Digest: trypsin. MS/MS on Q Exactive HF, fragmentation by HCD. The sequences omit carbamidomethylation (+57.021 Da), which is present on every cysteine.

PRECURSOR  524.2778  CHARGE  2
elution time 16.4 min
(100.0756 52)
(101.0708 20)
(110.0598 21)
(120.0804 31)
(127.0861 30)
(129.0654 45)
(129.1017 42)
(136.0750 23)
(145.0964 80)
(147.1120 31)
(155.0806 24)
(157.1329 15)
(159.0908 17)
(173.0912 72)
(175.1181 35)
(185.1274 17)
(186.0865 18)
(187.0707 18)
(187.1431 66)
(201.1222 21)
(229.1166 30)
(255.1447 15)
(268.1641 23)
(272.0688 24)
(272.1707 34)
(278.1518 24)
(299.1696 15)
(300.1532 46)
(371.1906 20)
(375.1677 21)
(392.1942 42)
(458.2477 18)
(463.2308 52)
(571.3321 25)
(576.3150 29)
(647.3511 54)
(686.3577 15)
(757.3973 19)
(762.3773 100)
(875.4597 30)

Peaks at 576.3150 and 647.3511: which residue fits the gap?
Peak-to-peak difference 71.0361; matches alanine (A), residue mass 71.0371.

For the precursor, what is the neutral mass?
Applying (m/z − 1.00728) × 2 yields 1046.541 Da.

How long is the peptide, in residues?
Residue count: 10.

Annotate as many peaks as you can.
147.1120: y(1), 278.1518: y(2), 392.1942: y(3), 463.2308: y(4), 576.3150: y(5), 647.3511: y(6), 762.3773: y(7), 875.4597: y(8), 173.0912: b(2), 129.1017: y(1)-H2O, 375.1677: y(3)-NH3, 155.0806: b(2)-H2O, 268.1641: b(3)-H2O, 145.0964: a(2), 157.1329: internal-AL-CO, 185.1274: internal-AL, 186.0865: internal-AN, 187.0707: internal-DA, 201.1222: internal-ID-CO, 229.1166: internal-ID, 299.1696: internal-LAN, 300.1532: internal-IDA, 371.1906: internal-DALA

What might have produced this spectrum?
ATIDALANMK
How sure: 0.99
Close rivals: none in contention

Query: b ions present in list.
b2.

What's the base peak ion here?
m/z: 762.3773 | Ion: y(7) | Description: the last 7 residues (DALANMK), charge 1+